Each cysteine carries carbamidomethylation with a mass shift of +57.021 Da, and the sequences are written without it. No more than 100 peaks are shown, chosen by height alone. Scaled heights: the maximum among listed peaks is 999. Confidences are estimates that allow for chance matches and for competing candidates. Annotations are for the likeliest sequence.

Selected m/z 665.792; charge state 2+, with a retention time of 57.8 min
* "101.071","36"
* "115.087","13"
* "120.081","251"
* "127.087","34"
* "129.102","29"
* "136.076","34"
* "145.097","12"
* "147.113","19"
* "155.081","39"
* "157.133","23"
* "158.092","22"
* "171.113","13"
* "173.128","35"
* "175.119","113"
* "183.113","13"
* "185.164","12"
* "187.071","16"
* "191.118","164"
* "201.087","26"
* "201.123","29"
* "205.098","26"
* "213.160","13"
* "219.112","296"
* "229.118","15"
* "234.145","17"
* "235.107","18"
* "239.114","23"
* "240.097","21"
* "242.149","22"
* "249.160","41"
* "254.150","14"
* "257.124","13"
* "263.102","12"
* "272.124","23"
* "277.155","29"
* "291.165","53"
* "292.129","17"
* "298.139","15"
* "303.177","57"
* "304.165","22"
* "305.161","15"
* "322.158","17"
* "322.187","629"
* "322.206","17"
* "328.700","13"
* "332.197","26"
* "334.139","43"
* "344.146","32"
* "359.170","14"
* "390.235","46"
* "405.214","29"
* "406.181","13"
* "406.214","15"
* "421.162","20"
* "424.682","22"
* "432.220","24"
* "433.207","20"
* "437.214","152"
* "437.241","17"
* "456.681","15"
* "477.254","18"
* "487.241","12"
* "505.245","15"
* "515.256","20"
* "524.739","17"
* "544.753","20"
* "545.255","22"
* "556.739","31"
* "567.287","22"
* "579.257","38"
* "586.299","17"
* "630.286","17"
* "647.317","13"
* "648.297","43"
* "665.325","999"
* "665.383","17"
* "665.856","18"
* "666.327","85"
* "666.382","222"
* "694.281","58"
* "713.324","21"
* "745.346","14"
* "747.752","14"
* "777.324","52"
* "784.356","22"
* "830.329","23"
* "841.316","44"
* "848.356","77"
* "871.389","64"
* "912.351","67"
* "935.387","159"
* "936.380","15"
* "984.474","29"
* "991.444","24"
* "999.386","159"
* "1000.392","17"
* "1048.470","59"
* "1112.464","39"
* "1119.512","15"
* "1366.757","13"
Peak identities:
- imm Q, 101.071
- imm F, 120.081
- y1-NH3, 158.092
- y1, 175.119
- a2, 191.118
- b2, 219.112
- y2, 303.177
- b3, 332.197
- y6²⁺, 421.162
- y7-CH4SO²⁺, 424.682
- y3, 432.220
- y7²⁺, 456.681
- y4-CH4SO, 515.256
- y9-CH4SO²⁺, 524.739
- y9²⁺, 556.739
- y4, 579.257
- y5-CH4SO, 630.286
- y5, 694.281
- y6, 841.316
- y7-CH4SO, 848.356
- y7, 912.351
- y8-CH4SO, 935.387
- y8, 999.386
- y8 13C, 1000.392
- y9-CH4SO, 1048.470
- y9, 1112.464
- y10-CH4SO, 1119.512
Best match: FALSAM[+15.9949]DM[+15.9949]EQR
Conf.: 0.99
PTMs: oxidation on M6 and oxidation on M8
Chemical formula: C54H87N15O20S2
Explained intensity: 34%
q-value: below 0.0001
From protein: Glutaminase kidney isoform, mitochondrial (GLS, O94925)
Protein's organism: Homo sapiens
Measured neutral mass: 1329.569 Da

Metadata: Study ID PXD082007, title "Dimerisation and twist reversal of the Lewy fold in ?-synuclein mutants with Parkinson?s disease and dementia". The biological material was derived from Homo sapiens. Sample conditions: material: brain; extract: sarkosyl-insoluble fraction; clinical group: Parkinson's disease; method: label-free LC-MS/MS, Q Exactive Plus. Enzymatic digestion was performed using trypsin. MS2 fragmentation method: HCD.